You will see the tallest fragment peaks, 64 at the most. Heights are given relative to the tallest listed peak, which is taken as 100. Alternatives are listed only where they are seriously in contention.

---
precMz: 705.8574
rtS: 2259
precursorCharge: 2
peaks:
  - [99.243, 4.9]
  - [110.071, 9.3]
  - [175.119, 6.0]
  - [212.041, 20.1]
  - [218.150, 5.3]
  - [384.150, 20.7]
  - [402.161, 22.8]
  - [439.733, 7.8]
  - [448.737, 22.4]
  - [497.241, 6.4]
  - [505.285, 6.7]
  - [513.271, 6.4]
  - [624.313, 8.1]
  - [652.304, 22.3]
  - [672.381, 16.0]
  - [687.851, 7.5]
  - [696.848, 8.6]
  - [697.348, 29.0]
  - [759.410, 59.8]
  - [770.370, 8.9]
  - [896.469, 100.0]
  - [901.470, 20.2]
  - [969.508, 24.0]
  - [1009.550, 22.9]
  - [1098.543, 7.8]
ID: GGSEAIHSNQAIAR (confidence 90%)
PTMs: none | Chemical formula: C57H95N21O21 | From protein: Gamma-glutamyl phosphate reductase (proA, Q9HX20) | Position in protein: 151-164 | Taxon: Pseudomonas aeruginosa
Labelled peaks: {"y1+ +R": 175.119, "y6+": 672.381, "y7+ +S": 759.410, "y8+ +H": 896.469, "y8++": 448.737, "y9+ +I": 1009.550, "y9++": 505.285, "b5+": 402.161, "b7+ +IH": 652.304, "y8-H2O++": 439.733, "b5-H2O+": 384.150, "b6-H2O+": 497.241, "a7+": 624.313, "prec-H2O++": 696.848, "prec-NH3++": 697.348, "imm H": 110.071}

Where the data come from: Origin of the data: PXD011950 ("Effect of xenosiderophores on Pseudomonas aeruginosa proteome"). Species of origin: Pseudomonas aeruginosa PAO1. The sample: strain: PAO1; material: cell lysate; medium: iron-starvation medium. The protein sample was treated with trypsin for digestion. Spectra were acquired on Q Exactive.